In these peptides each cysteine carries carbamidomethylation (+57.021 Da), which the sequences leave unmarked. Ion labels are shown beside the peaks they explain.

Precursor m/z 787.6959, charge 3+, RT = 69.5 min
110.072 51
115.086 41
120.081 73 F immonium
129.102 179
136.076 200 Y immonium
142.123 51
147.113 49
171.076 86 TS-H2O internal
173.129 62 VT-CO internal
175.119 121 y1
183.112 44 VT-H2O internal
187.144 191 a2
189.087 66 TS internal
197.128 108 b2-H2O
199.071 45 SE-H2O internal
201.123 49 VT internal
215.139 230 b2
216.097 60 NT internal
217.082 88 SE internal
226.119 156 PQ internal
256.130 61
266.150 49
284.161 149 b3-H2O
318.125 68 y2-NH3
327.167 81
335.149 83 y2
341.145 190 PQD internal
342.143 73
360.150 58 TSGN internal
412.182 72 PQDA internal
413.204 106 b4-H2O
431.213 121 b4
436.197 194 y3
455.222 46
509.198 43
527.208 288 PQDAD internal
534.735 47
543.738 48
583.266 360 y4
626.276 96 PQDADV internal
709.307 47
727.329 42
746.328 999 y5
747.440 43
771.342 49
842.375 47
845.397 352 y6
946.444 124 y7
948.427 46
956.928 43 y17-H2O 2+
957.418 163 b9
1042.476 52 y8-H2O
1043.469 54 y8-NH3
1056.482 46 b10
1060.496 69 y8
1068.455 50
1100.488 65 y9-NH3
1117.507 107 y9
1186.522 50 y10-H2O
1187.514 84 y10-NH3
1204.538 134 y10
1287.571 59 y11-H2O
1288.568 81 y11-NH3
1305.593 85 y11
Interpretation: ITSEPQDADVTSGNTVYFTCR
Conf.: very strong
Mods: only the fixed ones | Molecular formula: C99H153N27O38S | Intensity explained: 84% | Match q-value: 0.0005 | Neutral mass: 2360.066 Da | Order not fixed by the main ion series: I1-T2, S3-E4, P5-D9

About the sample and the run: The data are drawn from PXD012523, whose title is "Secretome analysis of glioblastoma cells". The sample material stems from Homo sapiens. Conditions of this sample: strain: LN308 glioblastoma cell line; material: conditioned medium (secretome); medium: serum-free DMEM; extract: ethanol-precipitated proteins, tryptic digest. For digestion, trypsin was used. The spectra come from Q Exactive, and fragmentation was by HCD.